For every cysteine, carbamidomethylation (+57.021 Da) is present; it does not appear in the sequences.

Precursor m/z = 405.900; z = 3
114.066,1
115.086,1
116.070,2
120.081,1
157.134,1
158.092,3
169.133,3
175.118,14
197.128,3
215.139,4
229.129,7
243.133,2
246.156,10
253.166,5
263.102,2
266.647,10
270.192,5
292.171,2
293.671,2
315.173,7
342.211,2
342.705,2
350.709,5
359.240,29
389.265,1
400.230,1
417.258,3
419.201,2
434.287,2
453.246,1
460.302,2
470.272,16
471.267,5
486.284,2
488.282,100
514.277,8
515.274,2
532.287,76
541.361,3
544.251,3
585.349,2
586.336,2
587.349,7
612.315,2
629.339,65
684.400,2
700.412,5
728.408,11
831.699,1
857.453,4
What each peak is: 120.081 imm F; 158.092 y1-NH3; 169.133 internal PV-CO; 175.118 y1; 197.128 internal PV; 215.139 internal EL-CO; 229.129 y2-NH3; 243.133 internal EL; 246.156 y2; 253.166 b2-NH3; 263.102 internal FD; 266.647 b4^2; 270.192 b2; 315.173 b5^2; 342.211 y3-NH3; 342.705 y6^2; 359.240 y3; 389.265 a3; 417.258 b3; 419.201 internal RFD; 470.272 y4-H2O; 488.282 y4; 514.277 b4-H2O; 532.287 b4; 587.349 y5; 612.315 b5-NH3; 629.339 b5; 684.400 y6; 700.412 a6; 728.408 b6; 857.453 b7
Peptide: LRFDPVELAR
Est. probability: 99%
PTMs: none
Formula: C55H90N16O15
Theoretical neutral mass: 1214.6772 Da
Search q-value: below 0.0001
Protein match: Heat-inducible transcription repressor HrcA (hrcA, A0A0D8FRV1)
Measured neutral mass: 1214.678 Da

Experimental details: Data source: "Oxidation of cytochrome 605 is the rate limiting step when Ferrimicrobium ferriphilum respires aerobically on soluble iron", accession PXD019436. The specimen is from Ferrimicrobium acidiphilum DSM 19497. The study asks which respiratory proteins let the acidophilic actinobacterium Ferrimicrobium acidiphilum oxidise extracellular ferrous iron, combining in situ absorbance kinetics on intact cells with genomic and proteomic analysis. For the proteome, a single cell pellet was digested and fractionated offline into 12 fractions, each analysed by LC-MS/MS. Sample details: strain: DSM 19497; material: cells. The peptides come from proteins digested with trypsin. The measurements used Orbitrap Fusion as the mass spectrometer and HCD for fragmentation.